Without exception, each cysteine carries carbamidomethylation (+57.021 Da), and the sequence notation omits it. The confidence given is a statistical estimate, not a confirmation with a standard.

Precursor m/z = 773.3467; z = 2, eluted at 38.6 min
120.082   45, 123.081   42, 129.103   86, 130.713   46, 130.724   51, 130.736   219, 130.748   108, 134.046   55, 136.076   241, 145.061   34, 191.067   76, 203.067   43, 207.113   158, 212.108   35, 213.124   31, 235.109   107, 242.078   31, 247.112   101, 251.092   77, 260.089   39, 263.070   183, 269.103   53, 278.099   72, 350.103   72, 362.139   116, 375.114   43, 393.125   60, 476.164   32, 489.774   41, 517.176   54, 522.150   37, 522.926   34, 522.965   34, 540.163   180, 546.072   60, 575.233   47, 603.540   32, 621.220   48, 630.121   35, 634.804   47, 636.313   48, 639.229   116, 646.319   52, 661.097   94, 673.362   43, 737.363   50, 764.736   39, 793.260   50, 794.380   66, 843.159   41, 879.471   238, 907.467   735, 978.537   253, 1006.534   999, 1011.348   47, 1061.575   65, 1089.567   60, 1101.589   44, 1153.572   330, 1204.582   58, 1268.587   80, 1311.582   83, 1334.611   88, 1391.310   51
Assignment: YASGRTTGIVM(ox)DSGD, very high
Theoretical neutral mass: 1544.6777 Da | Matched intensity: 73%
Fragment assignments: 134.046 = y1+, 136.076 = immonium Y, 145.061 = int(SG), 191.067 = y2+, 203.067 = int(DS), 207.113 = a2+, 235.109 = b2+, 247.112 = int(VM(ox)), 260.089 = y3-H2O+, 263.070 = int(M(ox)D), 278.099 = y3+, 350.103 = int(M(ox)DS), 362.139 = int(VM(ox)D), 375.114 = y4-H2O+, 393.125 = y4+, 476.164 = y5-CH4SO+, 522.150 = y5-H2O+, 540.163 = y5+, 575.233 = y6-CH4SO+, 621.220 = y6-H2O+, 634.804 = b12++, 636.313 = b6+, 639.229 = y6+, 737.363 = b7+, 794.380 = b8+, 879.471 = a9+, 907.467 = b9+, 978.537 = a10+, 1006.534 = b10+, 1089.567 = b11-CH4SO+, 1153.572 = b11+, 1268.587 = b12+, 1311.582 = y13+

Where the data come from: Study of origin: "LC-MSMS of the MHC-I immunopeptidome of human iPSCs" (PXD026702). The sample was obtained from Homo sapiens. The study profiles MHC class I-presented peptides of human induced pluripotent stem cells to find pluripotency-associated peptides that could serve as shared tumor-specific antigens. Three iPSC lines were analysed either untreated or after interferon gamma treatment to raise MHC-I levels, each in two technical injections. No protease was used to prepare these peptides. Acquisition was done on Q Exactive HF.